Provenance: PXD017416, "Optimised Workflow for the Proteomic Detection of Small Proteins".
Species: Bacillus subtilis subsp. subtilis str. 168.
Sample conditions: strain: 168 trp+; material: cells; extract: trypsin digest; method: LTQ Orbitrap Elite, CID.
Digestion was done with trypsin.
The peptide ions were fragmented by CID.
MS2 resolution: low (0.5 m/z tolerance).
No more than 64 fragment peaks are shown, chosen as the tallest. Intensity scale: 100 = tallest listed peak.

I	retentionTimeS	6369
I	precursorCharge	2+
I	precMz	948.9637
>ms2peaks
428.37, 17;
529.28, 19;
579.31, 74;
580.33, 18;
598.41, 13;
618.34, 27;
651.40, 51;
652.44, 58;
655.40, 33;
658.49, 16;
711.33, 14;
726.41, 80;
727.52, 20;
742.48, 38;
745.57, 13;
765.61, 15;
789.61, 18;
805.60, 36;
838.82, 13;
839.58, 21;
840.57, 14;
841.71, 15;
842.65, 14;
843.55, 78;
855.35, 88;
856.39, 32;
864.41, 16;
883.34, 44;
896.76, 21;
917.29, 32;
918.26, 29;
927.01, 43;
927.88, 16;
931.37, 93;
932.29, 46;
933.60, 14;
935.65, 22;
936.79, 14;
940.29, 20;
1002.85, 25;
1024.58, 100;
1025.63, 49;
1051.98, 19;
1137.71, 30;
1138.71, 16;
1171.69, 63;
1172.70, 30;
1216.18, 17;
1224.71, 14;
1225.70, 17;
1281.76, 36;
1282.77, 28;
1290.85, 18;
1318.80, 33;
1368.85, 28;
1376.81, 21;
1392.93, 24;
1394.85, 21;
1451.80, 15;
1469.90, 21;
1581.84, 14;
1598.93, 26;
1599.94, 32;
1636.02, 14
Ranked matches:
1. [Carbamidomethyl]-IQETSGSIANLFSETSR 0.90
Modified residues: carbamidomethylation on the N-terminus
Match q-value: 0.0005
Protein match: Heme-based aerotactic transducer HemAT (hemAT, O07621)
Observed mass: 1895.913 Da
Peak labels: 428.37 = b3, 529.28 = b4, 579.31 = y5, 580.33 = y5 iso1, 598.41 = b5-H2O, 655.40 = b6-H2O, 726.41 = y6, 727.52 = y6 iso1, 742.48 = b7-H2O, 839.58 = y7, 840.57 = y7 iso1, 935.65 = y8-H2O, 936.79 = y8-H2O iso1, 940.29 = precursor-H2O^2, 1024.58 = y9, 1025.63 = y9 iso1, 1137.71 = y10, 1138.71 = y10 iso1, 1171.69 = b11, 1172.70 = b11 iso1, 1224.71 = y11, 1281.76 = y12, 1282.77 = y12 iso1, 1318.80 = b12, 1368.85 = y13, 1451.80 = y14-H2O, 1469.90 = y14, 1581.84 = y15-NH3, 1598.93 = y15, 1599.94 = y15 iso1, 1636.02 = b15